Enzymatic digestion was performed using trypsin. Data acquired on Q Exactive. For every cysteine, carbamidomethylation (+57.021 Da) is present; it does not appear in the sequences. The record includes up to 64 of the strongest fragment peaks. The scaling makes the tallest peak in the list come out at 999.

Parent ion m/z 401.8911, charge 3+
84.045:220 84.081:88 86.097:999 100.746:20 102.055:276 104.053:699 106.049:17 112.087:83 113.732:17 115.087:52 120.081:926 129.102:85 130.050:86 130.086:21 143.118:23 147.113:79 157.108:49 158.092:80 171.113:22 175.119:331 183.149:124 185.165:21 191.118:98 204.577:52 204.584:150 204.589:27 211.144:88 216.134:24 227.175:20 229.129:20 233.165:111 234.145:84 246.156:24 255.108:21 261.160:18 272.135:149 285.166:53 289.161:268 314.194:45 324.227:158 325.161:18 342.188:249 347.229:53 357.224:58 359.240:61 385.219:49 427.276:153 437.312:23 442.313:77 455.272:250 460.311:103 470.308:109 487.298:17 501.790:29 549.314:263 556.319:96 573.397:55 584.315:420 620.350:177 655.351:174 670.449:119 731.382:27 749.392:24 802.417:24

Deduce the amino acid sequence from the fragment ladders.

Precursor: m/z 401.8911; charge: 3+; neutral mass: 1202.651 Da.

y series, read from the C-terminus, beginning at water plus a proton (19.018):
y1 175.119: +156.101 = R
y2 289.161: +114.042 = N
y4 549.314: +260.153 = a mass that would fit F + L/I
y5 620.350: +71.036 = A
y6 749.392: +129.042 = E
Mass difference, last y ion to MH+: 454.27 = residues not identified by this step

The b series is read from the N-terminus and starts from a proton (1.007):
b2 285.166: +284.159 = a mass that would fit Q + R
b3 342.188: +57.022 = G
b4 455.272: +113.084 = L/I
b5 584.315: +129.043 = E
b6 655.351: +71.036 = A
b7 802.417: +147.066 = F
Taking water and the last b ion from MH+ leaves 383.23 = residues not identified by this step

Given the precursor mass, the b ion at 802.417 and the y ion at 289.161 break bonds that are 113.09 apart: L/I

Result: [284.159]GLEAFLNR, incomplete where a mass is shown. Any L could be I.

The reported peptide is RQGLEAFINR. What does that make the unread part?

RQ accounts for the 284.159 gap (calc. 284.160).
Total: 1202.652 Da calculated, 1202.651 Da from the precursor.

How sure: 99%
Fragment assignments:
m/z 175.119: y1
m/z 289.161: y2
m/z 549.314: y4
m/z 620.350: y5
m/z 749.392: y6
m/z 285.166: b2
m/z 342.188: b3
m/z 455.272: b4
m/z 584.315: b5
m/z 655.351: b6
m/z 802.417: b7
m/z 157.108: y1-18
m/z 158.092: y1-17
m/z 272.135: y2-17
m/z 385.219: y3-17
m/z 731.382: y6-18
m/z 325.161: b3-17
m/z 314.194: a3
m/z 427.276: a4
m/z 556.319: a5
m/z 143.118: int GL-28
m/z 171.113: int GL
m/z 233.165: int FI-28
m/z 261.160: int FI
m/z 84.045: immonium E-18
m/z 86.097: immonium L/I
m/z 102.055: immonium E
m/z 112.087: immonium R-17
m/z 120.081: immonium F